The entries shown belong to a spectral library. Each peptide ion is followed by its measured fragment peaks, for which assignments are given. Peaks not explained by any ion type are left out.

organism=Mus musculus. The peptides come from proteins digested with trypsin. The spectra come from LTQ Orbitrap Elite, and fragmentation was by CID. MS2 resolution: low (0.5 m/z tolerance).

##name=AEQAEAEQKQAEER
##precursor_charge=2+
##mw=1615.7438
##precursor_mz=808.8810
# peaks
304.2[45] y2
312.2[13] b3-NH3
329.2[18] b3
400.3[11] b4
433.3[26] y3
504.2[36] y4
505.3[11] y4 M+1
529.2[18] b5
600.3[21] b6
609.4[13] y10++
614.4[19] y5-H2O
615.2[29] y5-NH3
632.5[56] y5
708.9[62] y12++
729.3[20] b7
760.4[71] y6
799.8[32] precursor-H2O++
857.5[11] b8
871.5[11] y7-NH3
888.4[57] y7
889.5[24] y7 M+1
999.6[13] y8-H2O
1017.6[78] y8
1018.4[49] y8 M+1
1088.5[100] y9
1089.7[49] y9 M+1
1113.6[19] b10
1114.7[14] b10 M+1
1184.6[14] b11
1200.7[15] y10-NH3
1217.6[46] y10
1218.7[23] y10 M+1
1288.7[26] y11
1289.8[12] y11 M+1
1313.6[34] b12
1442.8[18] b13
Chance of being right: 99%